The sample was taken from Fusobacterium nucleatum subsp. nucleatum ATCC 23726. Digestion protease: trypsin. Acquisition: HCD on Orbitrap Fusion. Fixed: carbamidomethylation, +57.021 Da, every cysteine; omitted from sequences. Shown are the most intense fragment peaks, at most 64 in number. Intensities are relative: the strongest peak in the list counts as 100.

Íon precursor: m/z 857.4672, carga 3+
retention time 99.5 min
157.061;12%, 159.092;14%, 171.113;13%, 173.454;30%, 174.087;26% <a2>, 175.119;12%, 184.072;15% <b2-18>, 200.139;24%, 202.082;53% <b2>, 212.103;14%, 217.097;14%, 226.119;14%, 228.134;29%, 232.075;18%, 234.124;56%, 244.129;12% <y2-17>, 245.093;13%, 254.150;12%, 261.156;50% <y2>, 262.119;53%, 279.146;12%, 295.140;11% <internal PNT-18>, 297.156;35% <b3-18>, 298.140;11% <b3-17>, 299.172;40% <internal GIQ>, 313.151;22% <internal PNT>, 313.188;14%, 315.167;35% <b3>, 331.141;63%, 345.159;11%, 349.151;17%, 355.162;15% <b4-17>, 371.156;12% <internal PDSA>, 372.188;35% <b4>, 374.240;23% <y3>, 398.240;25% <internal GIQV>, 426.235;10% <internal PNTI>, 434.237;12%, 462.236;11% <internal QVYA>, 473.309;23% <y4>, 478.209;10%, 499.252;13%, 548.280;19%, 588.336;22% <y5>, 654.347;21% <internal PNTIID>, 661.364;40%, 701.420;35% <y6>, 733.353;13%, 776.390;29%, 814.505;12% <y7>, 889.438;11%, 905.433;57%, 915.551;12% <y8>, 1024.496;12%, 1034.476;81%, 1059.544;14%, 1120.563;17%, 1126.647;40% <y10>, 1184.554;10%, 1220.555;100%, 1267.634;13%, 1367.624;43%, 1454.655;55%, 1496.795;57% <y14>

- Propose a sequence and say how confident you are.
  1. NSIGIQVYAKPDSAPNTIIDVINK - confident, 99%
Apparently also in the isolation window: NFSFWEEDINTSAR [z=2] - y1 175.119, b2 262.119, b3 349.151, y4 434.237, y5 548.280, y6 661.364, y7 776.390, y8 905.433, y9 1034.476, y10 1220.555, y11 1367.624, y12 1454.655